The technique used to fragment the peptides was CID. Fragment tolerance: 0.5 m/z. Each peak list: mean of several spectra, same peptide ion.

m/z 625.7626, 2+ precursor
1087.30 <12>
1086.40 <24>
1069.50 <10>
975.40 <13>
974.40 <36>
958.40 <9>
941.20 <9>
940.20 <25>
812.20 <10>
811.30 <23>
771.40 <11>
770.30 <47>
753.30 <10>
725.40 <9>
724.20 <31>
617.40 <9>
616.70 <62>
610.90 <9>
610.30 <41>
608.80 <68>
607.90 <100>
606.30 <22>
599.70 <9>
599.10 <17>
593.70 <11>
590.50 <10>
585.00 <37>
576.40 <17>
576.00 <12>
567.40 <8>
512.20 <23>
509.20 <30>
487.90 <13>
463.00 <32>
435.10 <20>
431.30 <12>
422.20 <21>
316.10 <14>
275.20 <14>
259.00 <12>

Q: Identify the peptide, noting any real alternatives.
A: EM(+15.99)GFM(+15.99)NSFQK
Posterior probability: 99%

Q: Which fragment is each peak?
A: b2-18 at 259.00, y2 at 275.20, b3-18 at 316.10, y3 at 422.20, y8^2 at 487.90, y4 at 509.20, y5-17 at 606.30, precursor-18^2 at 616.70, b6-18 at 724.20, y6-17 at 753.30, y6 at 770.30, y6+i at 771.40, b7-18 at 811.30, b8-18 at 958.40, y8 at 974.40, y8+i at 975.40, b9-18 at 1086.40, b9-18+i at 1087.30

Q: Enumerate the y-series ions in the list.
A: y2, y3, y4, y6 and y8.

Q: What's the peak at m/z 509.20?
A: The ion observed at m/z 509.20 is y4. It represents the last 4 residues (SFQK), charge 1+.